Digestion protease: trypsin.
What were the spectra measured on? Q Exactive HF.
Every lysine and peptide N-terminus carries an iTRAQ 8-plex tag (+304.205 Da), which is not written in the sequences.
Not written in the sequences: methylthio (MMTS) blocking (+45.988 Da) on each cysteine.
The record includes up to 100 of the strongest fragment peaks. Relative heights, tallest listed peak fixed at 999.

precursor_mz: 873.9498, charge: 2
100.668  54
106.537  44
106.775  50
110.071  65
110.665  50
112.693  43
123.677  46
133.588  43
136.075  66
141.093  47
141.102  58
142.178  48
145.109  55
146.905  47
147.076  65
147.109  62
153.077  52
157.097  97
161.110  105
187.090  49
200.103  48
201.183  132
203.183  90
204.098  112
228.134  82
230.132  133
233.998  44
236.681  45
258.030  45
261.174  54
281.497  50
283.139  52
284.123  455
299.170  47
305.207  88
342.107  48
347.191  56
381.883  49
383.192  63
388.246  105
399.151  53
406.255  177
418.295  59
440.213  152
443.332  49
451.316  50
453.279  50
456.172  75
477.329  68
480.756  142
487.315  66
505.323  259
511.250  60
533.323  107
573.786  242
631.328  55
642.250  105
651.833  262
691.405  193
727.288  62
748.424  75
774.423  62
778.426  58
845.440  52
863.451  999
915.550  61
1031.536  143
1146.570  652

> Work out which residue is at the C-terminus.
Alanine, symbol A.

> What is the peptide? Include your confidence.
1) TVWGDPADVGAAVGGA [0.99]

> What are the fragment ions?
* 147.076 = y2
* 204.098 = y3
* 406.255 = b1
* 505.323 = b2
* 691.405 = b3
* 748.424 = b4
* 863.451 = b5
* 1031.536 = b7
* 1146.570 = b8
* 487.315 = b2-H2O
* 845.440 = b5-H2O
* 477.329 = a2
* 200.103 = int. GAA
* 228.134 = int. VGA
* 284.123 = int. DPA
* 299.170 = int. VGAA
* 383.192 = int. PADV
* 399.151 = int. DPAD
* 440.213 = int. PADVG
* 511.250 = int. PADVGA

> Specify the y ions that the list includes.
y2 and y3.

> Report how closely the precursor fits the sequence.
The expected m/z is 873.9518, making the error -2.3 ppm.

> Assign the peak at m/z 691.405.
What appears at m/z 691.405 is b3, namely the first 3 residues (TVW), charge 1+.

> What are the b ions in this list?
b1, b2, b3, b4, b5, b7 and b8.